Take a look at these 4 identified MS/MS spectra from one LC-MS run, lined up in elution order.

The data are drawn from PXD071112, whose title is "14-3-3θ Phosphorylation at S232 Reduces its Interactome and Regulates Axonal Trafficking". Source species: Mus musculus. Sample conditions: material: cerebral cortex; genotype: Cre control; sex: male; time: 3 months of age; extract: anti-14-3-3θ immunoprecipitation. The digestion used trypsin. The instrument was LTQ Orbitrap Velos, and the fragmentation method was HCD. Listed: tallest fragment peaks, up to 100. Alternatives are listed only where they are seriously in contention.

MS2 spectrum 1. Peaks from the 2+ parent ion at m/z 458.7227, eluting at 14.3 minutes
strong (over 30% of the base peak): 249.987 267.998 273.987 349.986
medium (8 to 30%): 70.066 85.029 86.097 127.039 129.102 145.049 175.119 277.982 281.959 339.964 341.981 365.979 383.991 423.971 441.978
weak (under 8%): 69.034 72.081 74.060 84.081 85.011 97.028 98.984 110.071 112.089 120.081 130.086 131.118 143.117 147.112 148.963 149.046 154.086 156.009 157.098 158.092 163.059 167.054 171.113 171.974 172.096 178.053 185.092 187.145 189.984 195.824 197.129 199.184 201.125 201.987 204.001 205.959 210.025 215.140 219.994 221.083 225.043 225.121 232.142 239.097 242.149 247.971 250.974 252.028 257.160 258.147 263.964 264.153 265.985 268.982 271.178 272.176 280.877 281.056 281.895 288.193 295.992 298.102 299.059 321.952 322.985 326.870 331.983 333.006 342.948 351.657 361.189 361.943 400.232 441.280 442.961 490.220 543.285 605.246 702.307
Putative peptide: ITPDEEGR (confidence 90%)
Modified residues: none | Matched intensity: 12% | Bond coverage: 6 of 7 | Measured neutral mass: 915.431 Da | Residues whose order the peaks leave open: I1-T2
Labelled peaks: 70.066 -> immonium P; 74.060 -> immonium T; 86.097 -> immonium L/I; 112.089 -> immonium R-NH3; 158.092 -> y1-NH3; 175.119 -> y1; 187.145 -> a2; 197.129 -> b2-H2O; 215.140 -> b2; 232.142 -> y2; 351.657 -> y6^2; 361.189 -> y3; 490.220 -> y4; 605.246 -> y5; 702.307 -> y6

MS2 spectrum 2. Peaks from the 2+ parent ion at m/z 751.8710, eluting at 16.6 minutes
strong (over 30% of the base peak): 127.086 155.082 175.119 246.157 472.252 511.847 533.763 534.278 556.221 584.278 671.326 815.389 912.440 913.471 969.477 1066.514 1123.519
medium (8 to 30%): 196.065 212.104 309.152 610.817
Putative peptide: GPAGPGPGPGSGAAPEAR (confidence 90%)
Modified residues: none | Matched intensity: 67% | Bond coverage: 8 of 17 | Measured neutral mass: 1501.727 Da | Residues whose order the peaks leave open: G1-P2, A3-G6, G10-A14, P15-E16
Labelled peaks: 127.086 -> a2; 155.082 -> b2; 175.119 -> y1; 212.104 -> int(GPG); 246.157 -> y2; 472.252 -> y4; 533.763 -> y12^2; 815.389 -> y9; 912.440 -> y10; 969.477 -> y11; 1066.514 -> y12

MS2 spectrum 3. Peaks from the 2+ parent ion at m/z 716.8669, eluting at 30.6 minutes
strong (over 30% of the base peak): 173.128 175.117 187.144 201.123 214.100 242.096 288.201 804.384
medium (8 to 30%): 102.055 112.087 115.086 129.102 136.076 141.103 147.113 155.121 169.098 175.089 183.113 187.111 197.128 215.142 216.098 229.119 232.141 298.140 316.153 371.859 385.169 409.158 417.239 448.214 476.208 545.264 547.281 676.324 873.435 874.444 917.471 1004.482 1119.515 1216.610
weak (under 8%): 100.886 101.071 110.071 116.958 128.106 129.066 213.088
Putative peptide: ISIDSIQEVSEGR (confidence 99%)
Modified residues: none | Matched intensity: 38% | Bond coverage: 10 of 12 | Measured neutral mass: 1431.719 Da | Residues whose order the peaks leave open: I1-S2, S10-E11
Labelled peaks: 101.071 -> immonium Q; 102.055 -> immonium E; 112.087 -> immonium R-NH3; 173.128 -> a2; 175.117 -> y1; 183.113 -> b2-H2O; 201.123 -> b2; 232.141 -> y2; 448.214 -> y4; 547.281 -> y5; 676.324 -> y6; 804.384 -> y7; 917.471 -> y8; 1004.482 -> y9; 1119.515 -> y10

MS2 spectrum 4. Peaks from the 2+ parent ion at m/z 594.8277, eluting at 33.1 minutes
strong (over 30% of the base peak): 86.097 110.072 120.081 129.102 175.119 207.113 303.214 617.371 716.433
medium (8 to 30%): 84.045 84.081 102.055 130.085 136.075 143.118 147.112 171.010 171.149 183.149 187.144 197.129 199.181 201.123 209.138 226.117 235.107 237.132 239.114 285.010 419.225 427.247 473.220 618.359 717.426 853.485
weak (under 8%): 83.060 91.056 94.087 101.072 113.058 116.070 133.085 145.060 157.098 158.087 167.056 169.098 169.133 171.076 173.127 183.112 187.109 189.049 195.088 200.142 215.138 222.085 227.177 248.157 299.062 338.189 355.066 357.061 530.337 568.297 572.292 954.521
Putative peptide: SFTHVSINKR (confidence 99%)
Modified residues: none | Matched intensity: 59% | Bond coverage: 7 of 9 | Measured neutral mass: 1187.641 Da | Residues whose order the peaks leave open: S1-F2, I7-N8
Labelled peaks: 84.081 -> immonium K-NH3; 86.097 -> immonium L/I; 110.072 -> immonium H; 120.081 -> immonium F; 169.098 -> int(VS-H2O); 173.127 -> int(SI-CO); 175.119 -> y1; 183.112 -> int(SI-H2O); 187.109 -> int(VS); 201.123 -> int(SI); 207.113 -> a2; 209.138 -> int(HV-CO); 235.107 -> b2; 237.132 -> int(HV); 239.114 -> int(TH); 303.214 -> y2; 427.247 -> y7^2; 473.220 -> b4; 530.337 -> y4; 572.292 -> b5; 617.371 -> y5; 716.433 -> y6; 853.485 -> y7